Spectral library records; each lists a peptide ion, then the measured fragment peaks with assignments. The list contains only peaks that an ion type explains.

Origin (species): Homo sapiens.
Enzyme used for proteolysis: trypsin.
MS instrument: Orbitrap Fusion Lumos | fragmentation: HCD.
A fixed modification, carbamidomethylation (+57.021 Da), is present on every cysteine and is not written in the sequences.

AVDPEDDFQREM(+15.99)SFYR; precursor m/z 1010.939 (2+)
158.092 33 y1-NH3
171.113 45 b2
175.119 236 y1
286.140 34 b3
321.156 67 y2-NH3
338.182 34 y2
342.130 52 internal DPE
457.157 64 internal DPED
485.250 47 y3
572.283 48 y4
608.299 215 y9-CH4SO++
640.297 59 y9++
655.320 61 y5-CH4SO
665.813 195 y10-CH4SO++
697.811 45 y10++
784.360 41 y6-CH4SO
836.373 999 y13-CH4SO++
859.867 49 y13-NH3++
868.372 228 y13++
978.939 366 p-CH4SO++
979.440 536 p-CH4SO++ isotope
P(correct): 99%